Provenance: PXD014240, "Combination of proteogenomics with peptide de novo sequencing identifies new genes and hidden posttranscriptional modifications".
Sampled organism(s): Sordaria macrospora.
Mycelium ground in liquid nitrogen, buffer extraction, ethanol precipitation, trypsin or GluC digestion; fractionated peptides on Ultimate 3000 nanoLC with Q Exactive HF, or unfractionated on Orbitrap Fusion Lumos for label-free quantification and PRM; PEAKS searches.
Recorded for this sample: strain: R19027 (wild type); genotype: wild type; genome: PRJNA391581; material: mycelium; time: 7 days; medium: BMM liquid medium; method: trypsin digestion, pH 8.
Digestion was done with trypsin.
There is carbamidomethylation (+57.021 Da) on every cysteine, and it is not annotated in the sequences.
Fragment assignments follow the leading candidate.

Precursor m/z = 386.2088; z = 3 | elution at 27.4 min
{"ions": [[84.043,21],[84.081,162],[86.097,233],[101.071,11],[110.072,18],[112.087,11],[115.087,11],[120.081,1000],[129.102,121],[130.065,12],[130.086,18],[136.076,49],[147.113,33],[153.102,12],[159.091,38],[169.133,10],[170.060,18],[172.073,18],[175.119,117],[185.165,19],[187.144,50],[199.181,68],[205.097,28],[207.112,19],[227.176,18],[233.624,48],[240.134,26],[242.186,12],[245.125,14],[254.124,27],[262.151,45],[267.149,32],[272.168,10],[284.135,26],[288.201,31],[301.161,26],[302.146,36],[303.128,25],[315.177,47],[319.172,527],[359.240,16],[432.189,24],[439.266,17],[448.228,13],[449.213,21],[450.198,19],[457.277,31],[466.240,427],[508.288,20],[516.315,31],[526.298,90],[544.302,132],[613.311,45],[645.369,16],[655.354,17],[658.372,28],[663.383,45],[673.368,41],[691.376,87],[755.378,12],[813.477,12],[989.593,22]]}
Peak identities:
175.119  y(1)
262.151  y(2)
319.172  y(3)
466.240  y(4)
233.624  y(4)²⁺
613.311  y(5)
242.186  b(2)
457.277  b(5)
691.376  b(7)
245.125  y(2)-NH3
301.161  y(3)-H2O
302.146  y(3)-NH3
448.228  y(4)-H2O
449.213  y(4)-NH3
439.266  b(5)-H2O
526.298  b(6)-H2O
673.368  b(7)-H2O
663.383  a(7)
205.097  internal FG
303.128  internal GTGS
84.081  immonium K-NH3
86.097  immonium L/I
112.087  immonium R-NH3
120.081  immonium F
Potential peptides: {"KLGTGSFFGSR": "secure, 99%"}
Elemental formula: C52H81N15O15 | Calculated mass: 1155.6037 Da | Precursor mass error: +0.8 ppm | Bond coverage: 7 of 10 | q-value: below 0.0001 | Protein match: USP domain-containing protein (SMACR_03509, A0A8S8ZJ39) | Location: 134-144 | Taxon: Sordaria macrospora | Residues the ladder does not order: K1-L2, G3-G5